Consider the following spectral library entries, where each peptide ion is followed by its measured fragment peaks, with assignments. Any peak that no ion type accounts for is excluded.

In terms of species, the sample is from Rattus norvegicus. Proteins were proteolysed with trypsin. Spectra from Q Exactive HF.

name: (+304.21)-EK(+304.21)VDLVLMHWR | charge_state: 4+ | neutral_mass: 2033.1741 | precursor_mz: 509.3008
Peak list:
- 1080.655 | 100 b4
- 1193.739 | 48 b5
- 742.381 | 40 y5
- 629.297 | 31 y4
- 1292.807 | 27 b6
- 866.559 | 23 b2
- 498.257 | 18 y3
- 110.071 | 11 imm(H)
- 361.199 | 8 y2
- 175.119 | 7 y1
- 965.628 | 7 b3
- 305.215 | 5 cleaved tag
- 1264.815 | 5 a6
- 1405.892 | 5 b7
- 249.632 | 4 y3++
- 1165.743 | 4 a5
- 481.231 | 4 y3-NH3
- 841.450 | 4 y6
- 269.107 | 3 int(MH)
- 725.355 | 3 y5-NH3
- 434.257 | 3 b1
- 344.172 | 3 y2-NH3
- 382.191 | 2 int(LMH)
- 612.271 | 2 y4-NH3
- 838.564 | 2 a2
- 215.103 | 2 int(VD)
- 296.151 | 2 int(HW-CO)
- 324.146 | 2 int(HW)
- 937.634 | 2 a3
- 1377.897 | 2 a7
- 1168.632 | 2 y9
- 954.536 | 1 y7
//
Posterior probability: 99%